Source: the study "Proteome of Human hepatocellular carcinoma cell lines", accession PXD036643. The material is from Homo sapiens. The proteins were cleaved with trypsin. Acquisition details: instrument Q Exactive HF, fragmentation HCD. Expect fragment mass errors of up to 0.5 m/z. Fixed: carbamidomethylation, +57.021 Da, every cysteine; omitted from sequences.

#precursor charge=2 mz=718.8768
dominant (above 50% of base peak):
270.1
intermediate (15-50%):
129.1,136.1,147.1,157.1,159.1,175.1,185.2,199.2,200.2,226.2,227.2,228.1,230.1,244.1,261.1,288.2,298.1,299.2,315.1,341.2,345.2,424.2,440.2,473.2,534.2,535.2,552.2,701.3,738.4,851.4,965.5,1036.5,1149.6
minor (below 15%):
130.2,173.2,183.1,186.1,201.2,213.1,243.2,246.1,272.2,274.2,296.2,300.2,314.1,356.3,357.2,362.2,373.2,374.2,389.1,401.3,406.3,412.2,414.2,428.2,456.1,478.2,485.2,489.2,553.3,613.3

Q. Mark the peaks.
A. 129.1 y1-H2O | 136.1 imm Y | 147.1 y1 or a2 | 157.1 b2-H2O | 159.1 imm W | 175.1 b2 | 243.2 y2-H2O | 244.1 y2-NH3 | 261.1 y2 | 270.1 b3-H2O | 288.2 b3 | 373.2 a4 | 401.3 b4 | 406.3 y3-H2O | 424.2 y3 | 534.2 y4-H2O | 535.2 y4-NH3 | 552.2 y4 | 553.3 y4 iso1 | 738.4 y5 | 851.4 y6 | 965.5 y7 | 1036.5 y8 | 1149.6 y9

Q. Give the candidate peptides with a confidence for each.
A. SSLLANLWQYNK, 99%

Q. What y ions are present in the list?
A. y2, y3, y4, y5, y6, y7, y8 and y9.

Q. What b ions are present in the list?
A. b2, b3 and b4.